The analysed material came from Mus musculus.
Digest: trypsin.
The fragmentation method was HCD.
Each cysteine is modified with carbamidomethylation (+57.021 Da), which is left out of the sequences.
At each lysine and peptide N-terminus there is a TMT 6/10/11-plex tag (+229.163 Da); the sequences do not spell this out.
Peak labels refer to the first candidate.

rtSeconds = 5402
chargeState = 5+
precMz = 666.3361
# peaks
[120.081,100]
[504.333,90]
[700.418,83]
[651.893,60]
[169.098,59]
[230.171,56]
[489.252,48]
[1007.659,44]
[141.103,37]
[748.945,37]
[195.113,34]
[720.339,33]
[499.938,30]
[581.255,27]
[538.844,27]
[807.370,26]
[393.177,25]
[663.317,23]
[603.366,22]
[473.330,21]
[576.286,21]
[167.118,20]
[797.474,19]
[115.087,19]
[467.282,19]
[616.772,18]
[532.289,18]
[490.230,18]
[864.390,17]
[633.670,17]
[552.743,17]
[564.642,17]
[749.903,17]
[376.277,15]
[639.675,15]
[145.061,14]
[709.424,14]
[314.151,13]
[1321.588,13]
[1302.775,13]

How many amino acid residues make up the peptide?
Length: 31 residues.

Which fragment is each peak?
F immonium 120.081
y_7 2+ 504.333
y_11-H3PO4 2+ 700.418
y_10-H3PO4 2+ 651.893
int(AP) 169.098
tag ion 230.171
b_3 489.252
y_7 1007.659
int(AP-CO) 141.103
y_12-H3PO4 2+ 748.945
int(PP) 195.113
b_6 720.339
y_11 3+ 499.938
y_8-H3PO4 2+ 538.844
b_7 807.370
b_5 663.317
y_9-H3PO4 2+ 603.366
y_2 473.330
b_4 576.286
int(PP-CO) 167.118
y_13-H3PO4 2+ 797.474
y_12 3+ 532.289
b_8 864.390
y_13 3+ 564.642
y_1 376.277
int(SG) 145.061
b_15 1321.588
y_10-H3PO4 1302.775

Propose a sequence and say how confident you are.
SGDSSGSGSGGGGAAPAFPPPPES[+79.9663]PPALRPK
Confidence: 0.99

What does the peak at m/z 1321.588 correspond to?
The annotation at m/z 1321.588 is b_15, which stands for the first 15 residues (SGDSSGSGSGGGGAA), charge 1+.